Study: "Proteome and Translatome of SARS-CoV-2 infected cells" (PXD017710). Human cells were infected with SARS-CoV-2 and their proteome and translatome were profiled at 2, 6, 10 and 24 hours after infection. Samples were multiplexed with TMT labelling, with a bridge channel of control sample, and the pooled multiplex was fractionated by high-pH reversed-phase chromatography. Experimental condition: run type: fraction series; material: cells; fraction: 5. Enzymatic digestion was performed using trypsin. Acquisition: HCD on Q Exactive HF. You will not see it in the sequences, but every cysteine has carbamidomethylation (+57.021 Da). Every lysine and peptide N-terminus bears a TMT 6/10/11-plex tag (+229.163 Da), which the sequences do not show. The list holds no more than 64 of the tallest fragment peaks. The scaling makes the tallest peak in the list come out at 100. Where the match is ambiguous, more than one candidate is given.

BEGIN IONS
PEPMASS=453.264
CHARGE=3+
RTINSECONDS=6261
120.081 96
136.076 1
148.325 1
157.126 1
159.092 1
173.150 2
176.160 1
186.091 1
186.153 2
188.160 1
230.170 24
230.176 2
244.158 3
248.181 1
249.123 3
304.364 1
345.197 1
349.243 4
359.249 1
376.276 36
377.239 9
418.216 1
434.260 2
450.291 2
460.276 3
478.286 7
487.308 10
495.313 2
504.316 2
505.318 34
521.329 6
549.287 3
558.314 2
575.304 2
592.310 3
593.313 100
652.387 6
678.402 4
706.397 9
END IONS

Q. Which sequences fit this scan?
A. FTDLFEK [99%]

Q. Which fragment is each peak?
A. 120.081 is imm(F); 230.170 is tag ion; 244.158 is y2-H2O++; 349.243 is a1; 359.249 is y1-NH3; 376.276 is y1; 377.239 is b1; 450.291 is a2; 460.276 is b2-H2O; 478.286 is b2; 487.308 is y2-H2O; 505.318 is y2; 575.304 is b3-H2O; 593.313 is b3; 652.387 is y3; 678.402 is a4; 706.397 is b4

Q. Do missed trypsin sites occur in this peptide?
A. There are none.

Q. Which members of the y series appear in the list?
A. y1, y2 and y3.

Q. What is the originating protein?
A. Casein kinase I isoform gamma-1 (CSNK1G1, Q9HCP0), residues 311 to 317; it is shared, with other genes numbering 1.